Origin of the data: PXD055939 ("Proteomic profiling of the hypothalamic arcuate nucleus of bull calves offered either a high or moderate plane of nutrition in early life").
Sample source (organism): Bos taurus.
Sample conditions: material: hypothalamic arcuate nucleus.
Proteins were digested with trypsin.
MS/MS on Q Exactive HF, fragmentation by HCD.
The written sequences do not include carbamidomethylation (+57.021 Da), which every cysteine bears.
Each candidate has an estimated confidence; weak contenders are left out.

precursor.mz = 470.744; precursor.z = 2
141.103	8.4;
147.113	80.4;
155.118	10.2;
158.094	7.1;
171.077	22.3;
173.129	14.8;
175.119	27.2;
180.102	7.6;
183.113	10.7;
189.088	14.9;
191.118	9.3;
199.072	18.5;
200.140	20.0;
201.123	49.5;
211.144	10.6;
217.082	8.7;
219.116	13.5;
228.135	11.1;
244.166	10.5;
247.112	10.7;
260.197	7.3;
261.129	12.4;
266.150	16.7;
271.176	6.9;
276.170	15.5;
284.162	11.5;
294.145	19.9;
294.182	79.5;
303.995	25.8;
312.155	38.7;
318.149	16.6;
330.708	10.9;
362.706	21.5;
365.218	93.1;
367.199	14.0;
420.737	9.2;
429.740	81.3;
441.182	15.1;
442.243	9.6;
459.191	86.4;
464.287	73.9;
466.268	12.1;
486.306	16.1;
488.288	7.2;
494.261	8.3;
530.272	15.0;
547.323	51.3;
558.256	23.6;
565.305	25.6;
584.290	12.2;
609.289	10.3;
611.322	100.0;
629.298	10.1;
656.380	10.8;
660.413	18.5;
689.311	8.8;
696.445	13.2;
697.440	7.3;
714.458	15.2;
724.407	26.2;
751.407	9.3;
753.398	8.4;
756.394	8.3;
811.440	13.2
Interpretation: ESIM(+15.99)VAFK
Probability: 0.99
Modified residues: oxidation on M4
Formula: C42H69N9O13S
Matched intensity: 62%
Cleavages seen: 7 of 7
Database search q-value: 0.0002
Protein: Aquaporin-4 (AQP4, O77750)
Location: 20-27
Ion assignments:
* 147.113 = y1+
* 173.129 = int. SI-CO
* 183.113 = int. SI-H2O
* 189.088 = a2+
* 199.072 = b2-H2O+
* 201.123 = int. SI
* 217.082 = b2+
* 219.116 = int. M(+15.99)V-CO
* 247.112 = int. M(+15.99)V
* 261.129 = int. IM(+15.99)
* 276.170 = y2-H2O+
* 294.182 = y2+
* 312.155 = b3-H2O+
* 318.149 = int. M(+15.99)VA
* 330.708 = y6-CH4SO++
* 362.706 = y6++
* 365.218 = y3+
* 459.191 = b4-H2O+
* 464.287 = y4+
* 547.323 = y5-CH4SO+
* 558.256 = b5-H2O+
* 611.322 = y5+
* 629.298 = b6-H2O+
* 660.413 = y6-CH4SO+
* 724.407 = y6+
* 811.440 = y7+